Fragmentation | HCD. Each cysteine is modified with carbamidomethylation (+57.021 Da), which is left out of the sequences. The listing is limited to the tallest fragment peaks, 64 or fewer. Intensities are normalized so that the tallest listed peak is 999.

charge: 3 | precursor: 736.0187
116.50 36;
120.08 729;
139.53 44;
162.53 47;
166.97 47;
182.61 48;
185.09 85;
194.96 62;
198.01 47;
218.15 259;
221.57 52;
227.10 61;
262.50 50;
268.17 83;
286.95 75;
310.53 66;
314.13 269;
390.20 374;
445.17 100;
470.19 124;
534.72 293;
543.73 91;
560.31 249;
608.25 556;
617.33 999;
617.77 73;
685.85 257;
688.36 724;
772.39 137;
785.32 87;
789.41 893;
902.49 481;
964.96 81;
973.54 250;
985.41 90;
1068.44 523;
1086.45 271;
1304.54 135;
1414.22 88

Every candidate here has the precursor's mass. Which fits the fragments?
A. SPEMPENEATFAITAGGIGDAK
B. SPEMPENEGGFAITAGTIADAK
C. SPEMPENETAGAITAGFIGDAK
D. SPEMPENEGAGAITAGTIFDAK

A, namely SPEMPENEATFAITAGGIGDAK. The counts of b and y ions that match are 15 for A, 5 for B, 7 for C and 5 for D.

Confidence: confident
Matched peaks: immonium F 120.08 | b2 185.09 | y2 218.15 | internal PE 227.10 | b3 314.13 | y4 390.20 | b4 445.17 | internal PENE 470.19 | y6 560.31 | y7 617.33 | y8 688.36 | y9-NH3 772.39 | b7 785.32 | y9 789.41 | y10 902.49 | y11 973.54 | b9 985.41 | b10-H2O 1068.44 | b10 1086.45 | b12 1304.54